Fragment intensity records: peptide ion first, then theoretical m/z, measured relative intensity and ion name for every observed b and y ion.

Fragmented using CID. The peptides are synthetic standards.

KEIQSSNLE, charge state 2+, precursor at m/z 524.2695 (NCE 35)
900.479|100 [b8+]
450.743|86 [b8++]
499.287|62 [b4+]
549.251|47 [y5+]
787.394|44 [b7+]
371.229|33 [b3+]
677.310|26 [y6+]
261.145|22 [y2+]
586.320|18 [b5+]
462.219|16 [y4+]
673.352|11 [b6+]
790.394|8 [y7+]
375.187|7 [y3+]
258.145|6 [b2+]
394.201|6 [b7++]
148.060|3 [y1+]

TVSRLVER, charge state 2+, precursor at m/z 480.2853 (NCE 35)
785.452|100 [b7+]
175.119|46 [y1+]
380.227|32 [y6++]
516.314|21 [y4+]
656.409|20 [b6+]
759.447|15 [y6+]
444.257|13 [b4+]
201.123|9 [b2+]
403.230|9 [y3+]
429.761|7 [y7++]
304.162|6 [y2+]
328.708|5 [b6++]
336.711|5 [y5++]
557.341|4 [b5+]
288.155|2 [b3+]
393.229|2 [b7++]
672.415|2 [y5+]

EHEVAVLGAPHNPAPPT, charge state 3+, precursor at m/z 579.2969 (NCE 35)
711.860|100 [b14++]
314.171|51 [y3+]
760.386|15 [b15++]
217.118|6 [y2+]
570.793|4 [b11++]
453.738|2 [b9++]
627.815|2 [b12++]
733.363|2 [y7+]
808.913|2 [b16++]
830.416|2 [y8+]

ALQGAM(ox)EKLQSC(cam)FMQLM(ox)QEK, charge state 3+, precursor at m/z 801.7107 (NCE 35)
740.850|100 [b13++]
792.392|83 [y6+]
1045.973|75 [y17++]
926.941|45 [b16++]
543.784|44 [b10++]
551.249|35 [y4+]
664.333|31 [y5+]
1129.010|31 [b19++]
923.432|30 [y7+]
659.285|27 [y10++]
870.399|26 [b15++]
1110.002|23 [y18++]
667.316|21 [b12++]
779.857|21 [y12++]
587.300|19 [b11++]
1000.459|19 [b17++]
588.281|18 [b6+]
723.315|18 [y11++]
1086.561|18 [b10+]
1173.593|18 [b11+]
615.769|17 [y9++]
717.324|17 [b7+]
1017.462|17 [y16++]
1064.488|15 [b18++]
1070.501|15 [y8+]
404.214|14 [y3+]
313.187|12 [b3+]
908.426|12 [y14++]
1317.564|12 [y10+]
958.503|11 [b9+]
535.754|10 [y8++]
845.419|10 [b8+]
981.943|7 [y15++]
1230.532|6 [y9+]
276.155|5 [y2+]
423.213|5 [b8++]
441.246|5 [b5+]
479.755|5 [b9++]
806.370|5 [b14++]
370.208|4 [b4+]
843.904|4 [y13++]
462.220|2 [y7++]
1333.624|2 [b12+]
396.700|1 [y6++]

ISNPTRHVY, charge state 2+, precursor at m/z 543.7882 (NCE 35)
453.251|100 [b8++]
772.410|39 [y6+]
443.730|27 [y7++]
487.246|27 [y8++]
806.427|26 [b7+]
403.717|25 [b7++]
386.709|11 [y6++]
281.150|7 [y2+]
669.368|7 [b6+]
886.453|7 [y7+]
418.208|4 [y3+]
574.310|3 [y4+]
675.357|3 [y5+]
973.485|3 [y8+]
182.081|2 [y1+]
201.123|2 [b2+]
315.166|1 [b3+]
905.495|1 [b8+]

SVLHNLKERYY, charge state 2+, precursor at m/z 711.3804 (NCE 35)
561.788|100 [y8++]
985.510|79 [y7+]
620.844|76 [b10++]
618.330|70 [y9++]
758.383|40 [y5+]
630.288|39 [y4+]
871.467|37 [y6+]
539.312|33 [b9++]
1122.569|29 [y8+]
501.246|23 [y3+]
664.378|21 [b6+]
437.251|15 [b4+]
551.294|15 [b5+]
493.259|8 [y7++]
792.473|8 [b7+]
1235.653|7 [y9+]
667.864|6 [y10++]
921.515|5 [b8+]
1077.616|3 [b9+]
300.192|2 [b3+]
345.145|2 [y2+]
276.150|1 [b5++]
436.237|1 [y6++]
461.261|1 [b8++]

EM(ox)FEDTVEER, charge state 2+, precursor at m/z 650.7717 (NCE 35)
633.320|100 [y5+]
433.204|91 [y3+]
748.347|75 [y6+]
1024.458|42 [y8+]
532.273|39 [y4+]
877.390|26 [y7+]
304.162|24 [y2+]
277.085|21 [b2+]
512.733|15 [y8++]
868.339|11 [b7+]
586.250|7 [y9++]
553.196|4 [b4+]
374.677|3 [y6++]
424.154|3 [b3+]
997.382|3 [b8+]
668.223|2 [b5+]
769.271|2 [b6+]
1126.424|2 [b9+]
317.164|1 [y5++]

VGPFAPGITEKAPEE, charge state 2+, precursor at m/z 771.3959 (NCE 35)
1070.536|100 [y10+]
472.255|26 [b5+]
1168.636|25 [b12+]
693.351|21 [y13++]
739.414|21 [b8+]
697.869|16 [b14++]
803.378|15 [y7+]
374.156|14 [y3+]
1141.573|9 [y11+]
721.862|8 [y14++]
626.330|6 [b7+]
445.193|5 [y4+]
573.288|4 [y5+]
973.484|4 [y9+]
1097.599|4 [b11+]
1394.731|4 [b14+]
702.330|3 [y6+]
969.504|3 [b10+]
401.218|2 [b4+]
535.772|2 [y10++]
569.308|2 [b6+]
571.290|2 [y11++]
584.822|2 [b12++]
633.348|2 [b13++]
840.461|2 [b9+]
916.462|2 [y8+]
1288.642|1 [y12+]

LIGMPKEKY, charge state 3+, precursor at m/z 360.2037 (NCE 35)
426.718|100 [y7++]
483.260|26 [y8++]
227.175|8 [b2+]
332.687|5 [y5++]
664.366|2 [y5+]

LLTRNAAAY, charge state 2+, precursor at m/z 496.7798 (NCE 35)
811.478|100 [b8+]
740.441|51 [b7+]
406.243|41 [b8++]
182.081|38 [y1+]
253.118|25 [y2+]
766.384|25 [y7+]
669.404|10 [b6+]
383.696|8 [y7++]
370.724|6 [b7++]
227.175|5 [b2+]
484.324|4 [b4+]
324.155|3 [y3+]
328.223|2 [b3+]
598.367|2 [b5+]
665.337|2 [y6+]
440.238|1 [y8++]

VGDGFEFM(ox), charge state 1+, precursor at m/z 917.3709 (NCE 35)
752.325|100 [b7+]
605.257|67 [b6+]
313.122|24 [y2+]
761.281|20 [y6+]
818.303|20 [y7+]
442.164|17 [y3+]
646.254|14 [y5+]
589.233|13 [y4+]
476.214|10 [b5+]
329.146|4 [b4+]